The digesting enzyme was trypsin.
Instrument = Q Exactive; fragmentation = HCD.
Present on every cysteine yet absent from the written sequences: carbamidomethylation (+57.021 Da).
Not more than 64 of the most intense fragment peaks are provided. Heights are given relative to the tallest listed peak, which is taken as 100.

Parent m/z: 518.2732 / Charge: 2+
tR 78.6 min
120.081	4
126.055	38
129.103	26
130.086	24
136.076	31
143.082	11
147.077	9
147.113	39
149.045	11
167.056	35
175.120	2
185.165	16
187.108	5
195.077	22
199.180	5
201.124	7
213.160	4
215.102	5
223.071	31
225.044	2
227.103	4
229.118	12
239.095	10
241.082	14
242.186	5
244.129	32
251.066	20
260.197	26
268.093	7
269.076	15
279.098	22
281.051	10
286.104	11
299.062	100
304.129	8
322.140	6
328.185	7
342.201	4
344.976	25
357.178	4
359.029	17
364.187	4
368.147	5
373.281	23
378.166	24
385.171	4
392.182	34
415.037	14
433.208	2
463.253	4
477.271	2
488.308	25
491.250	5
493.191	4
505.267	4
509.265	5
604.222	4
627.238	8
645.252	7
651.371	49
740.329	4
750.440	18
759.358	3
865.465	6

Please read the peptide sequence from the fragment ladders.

Precursor (2+) at m/z 518.2732: neutral mass 1034.532 Da.

Series: y; read from: C-terminus; start: water plus a proton (19.018):
y1 147.113: +128.095 = K
y2 260.197: +113.084 = L/I
y3 373.281: +113.084 = L/I
y4 488.308: +115.027 = D
y5 651.371: +163.063 = Y
y6 750.440: +99.069 = V
y7 865.465: +115.025 = D
Last y ion to whole peptide (MH+): 170.07 = Q with the terminal +42.01

Beginning at a proton (1.007), read the b ions from the N-terminus:
b? 286.104: +285.097 = a stretch that the mass alone does not identify
b? 385.171: +99.067 = V

The matched peptide is (ac)-QDVYDLLK, calculated mass 1034.528 Da. Caveat: nothing in these steps tells L from I.

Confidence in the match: good
Peaks accounted for:
y1 147.113
y2 260.197
y3 373.281
y4 488.308
y5 651.371
y6 750.440
y7 865.465
b2 286.104
b3 385.171
y1-H2O 129.103
y1-NH3 130.086
y2-H2O 242.186
b2-H2O 268.093
b2-NH3 269.076
b3-NH3 368.147
b5-H2O 645.252
a1 143.082
a3 357.178
prec-H2O^2+ 509.265
DLL internal 342.201
DVY internal 378.166
YDL internal 392.182
VYDL internal 491.250
DVYD internal 493.191
YDLL internal 505.267
immonium Y 136.076